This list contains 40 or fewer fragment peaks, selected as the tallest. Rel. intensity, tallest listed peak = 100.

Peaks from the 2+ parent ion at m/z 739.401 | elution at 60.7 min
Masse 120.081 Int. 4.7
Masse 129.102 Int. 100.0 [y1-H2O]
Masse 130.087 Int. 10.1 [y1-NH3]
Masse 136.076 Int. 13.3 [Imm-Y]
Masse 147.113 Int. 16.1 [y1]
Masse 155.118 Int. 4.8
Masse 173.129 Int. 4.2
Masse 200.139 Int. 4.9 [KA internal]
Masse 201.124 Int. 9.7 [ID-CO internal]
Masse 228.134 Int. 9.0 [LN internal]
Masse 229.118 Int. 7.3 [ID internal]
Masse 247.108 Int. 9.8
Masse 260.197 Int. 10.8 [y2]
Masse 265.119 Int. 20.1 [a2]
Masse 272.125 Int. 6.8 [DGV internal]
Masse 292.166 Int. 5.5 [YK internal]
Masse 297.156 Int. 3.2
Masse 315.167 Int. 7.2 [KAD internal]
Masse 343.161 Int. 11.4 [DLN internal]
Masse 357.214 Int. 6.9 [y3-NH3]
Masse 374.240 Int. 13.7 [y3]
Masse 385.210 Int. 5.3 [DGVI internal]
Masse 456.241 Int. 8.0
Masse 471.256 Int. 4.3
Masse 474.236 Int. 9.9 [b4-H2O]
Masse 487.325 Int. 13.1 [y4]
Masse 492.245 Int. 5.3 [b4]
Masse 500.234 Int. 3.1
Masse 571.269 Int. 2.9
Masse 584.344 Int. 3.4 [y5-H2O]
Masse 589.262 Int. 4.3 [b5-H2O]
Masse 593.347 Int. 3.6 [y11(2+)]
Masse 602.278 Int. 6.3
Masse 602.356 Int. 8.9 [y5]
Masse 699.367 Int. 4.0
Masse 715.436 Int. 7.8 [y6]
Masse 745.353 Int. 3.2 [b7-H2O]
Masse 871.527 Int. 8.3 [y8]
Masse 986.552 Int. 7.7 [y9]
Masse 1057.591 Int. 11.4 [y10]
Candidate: EYKADGVIDLNLK
Estimated confidence: almost certain
Calculated mass: 1476.7824 Da; Backbone bonds with an ion: 10 of 12; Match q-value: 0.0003; Observed mass: 1476.787 Da; Order not fixed by the main ion series: E1-Y2, G6-V7

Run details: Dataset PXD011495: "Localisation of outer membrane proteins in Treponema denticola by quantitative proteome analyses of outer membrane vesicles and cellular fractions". The sample comes from Treponema denticola ATCC 35405. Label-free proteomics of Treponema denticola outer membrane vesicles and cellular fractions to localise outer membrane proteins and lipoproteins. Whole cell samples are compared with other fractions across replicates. Conditions of this sample: strain: ATCC 35405. Proteins were cut into peptides with trypsin. Precursors were fragmented using HCD; instrument: Q Exactive.